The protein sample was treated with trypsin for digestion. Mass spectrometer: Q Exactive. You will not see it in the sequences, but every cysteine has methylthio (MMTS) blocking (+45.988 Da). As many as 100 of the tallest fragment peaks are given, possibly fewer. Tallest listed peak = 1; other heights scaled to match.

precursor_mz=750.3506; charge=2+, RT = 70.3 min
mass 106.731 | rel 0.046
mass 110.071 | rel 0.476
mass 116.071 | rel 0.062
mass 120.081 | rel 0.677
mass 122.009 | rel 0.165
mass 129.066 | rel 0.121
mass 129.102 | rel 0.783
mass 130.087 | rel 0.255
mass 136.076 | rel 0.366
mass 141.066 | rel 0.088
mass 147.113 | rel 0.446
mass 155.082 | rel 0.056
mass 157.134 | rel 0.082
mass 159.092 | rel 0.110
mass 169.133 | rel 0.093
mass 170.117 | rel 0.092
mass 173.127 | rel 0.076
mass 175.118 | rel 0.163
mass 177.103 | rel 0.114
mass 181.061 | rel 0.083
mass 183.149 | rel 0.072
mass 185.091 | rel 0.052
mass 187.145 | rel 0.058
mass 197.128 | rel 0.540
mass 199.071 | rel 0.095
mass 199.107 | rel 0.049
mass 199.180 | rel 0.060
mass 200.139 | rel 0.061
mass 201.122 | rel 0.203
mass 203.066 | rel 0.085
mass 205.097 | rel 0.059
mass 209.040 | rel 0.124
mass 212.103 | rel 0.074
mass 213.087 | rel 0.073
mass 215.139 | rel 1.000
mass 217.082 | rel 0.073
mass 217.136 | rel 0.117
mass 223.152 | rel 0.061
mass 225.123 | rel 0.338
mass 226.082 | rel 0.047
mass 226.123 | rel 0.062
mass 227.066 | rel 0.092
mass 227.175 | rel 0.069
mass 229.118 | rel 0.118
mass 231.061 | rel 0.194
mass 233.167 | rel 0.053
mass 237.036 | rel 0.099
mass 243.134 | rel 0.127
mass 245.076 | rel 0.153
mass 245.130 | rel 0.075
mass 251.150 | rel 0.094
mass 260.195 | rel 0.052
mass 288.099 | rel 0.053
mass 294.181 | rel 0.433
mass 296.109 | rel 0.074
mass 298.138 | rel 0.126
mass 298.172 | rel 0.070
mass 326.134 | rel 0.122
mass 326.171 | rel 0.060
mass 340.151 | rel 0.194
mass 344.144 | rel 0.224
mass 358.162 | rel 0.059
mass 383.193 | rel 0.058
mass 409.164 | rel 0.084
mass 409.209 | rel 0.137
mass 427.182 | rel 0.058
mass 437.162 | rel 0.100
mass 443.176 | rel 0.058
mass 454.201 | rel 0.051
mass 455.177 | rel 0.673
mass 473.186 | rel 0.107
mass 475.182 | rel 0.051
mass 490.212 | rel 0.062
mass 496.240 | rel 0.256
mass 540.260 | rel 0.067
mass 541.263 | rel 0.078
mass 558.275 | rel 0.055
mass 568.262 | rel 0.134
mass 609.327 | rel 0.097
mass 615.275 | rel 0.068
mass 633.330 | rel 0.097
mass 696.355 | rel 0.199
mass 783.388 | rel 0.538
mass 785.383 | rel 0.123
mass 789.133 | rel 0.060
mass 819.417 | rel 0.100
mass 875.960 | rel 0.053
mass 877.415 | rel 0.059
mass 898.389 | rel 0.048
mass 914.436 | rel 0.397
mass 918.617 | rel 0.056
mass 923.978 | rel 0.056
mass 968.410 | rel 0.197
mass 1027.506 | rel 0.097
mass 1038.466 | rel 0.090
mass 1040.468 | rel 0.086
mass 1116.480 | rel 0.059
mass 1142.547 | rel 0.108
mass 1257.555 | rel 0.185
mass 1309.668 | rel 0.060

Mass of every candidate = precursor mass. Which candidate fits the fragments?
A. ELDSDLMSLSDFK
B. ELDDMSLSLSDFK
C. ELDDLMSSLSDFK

C; ELDDLMSSLSDFK. Looking at matched b and y ions, we get 10 for A, 12 for B and 14 for C.

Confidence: almost certain
Peaks accounted for:
120.081: Imm-F
129.102: y_1-18
130.087: y_1-17
147.113: y_1
173.127: internal-SL-28
201.122: internal-SL
203.066: internal-SD
215.139: a_2
217.136: internal-LM-28
225.123: b_2-18
229.118: internal-LD
231.061: internal-DD
243.134: b_2
245.130: internal-LM
294.181: y_2
340.151: b_3-18
344.144: internal-LDD
358.162: b_3
383.193: y_7-18^2
409.209: y_3
455.177: b_4-18
473.186: b_4
475.182: internal-DDLM
496.240: y_4
568.262: b_5-18
609.327: y_5
696.355: y_6
783.388: y_7
914.436: y_8
1027.506: y_9
1142.547: y_10
1257.555: y_11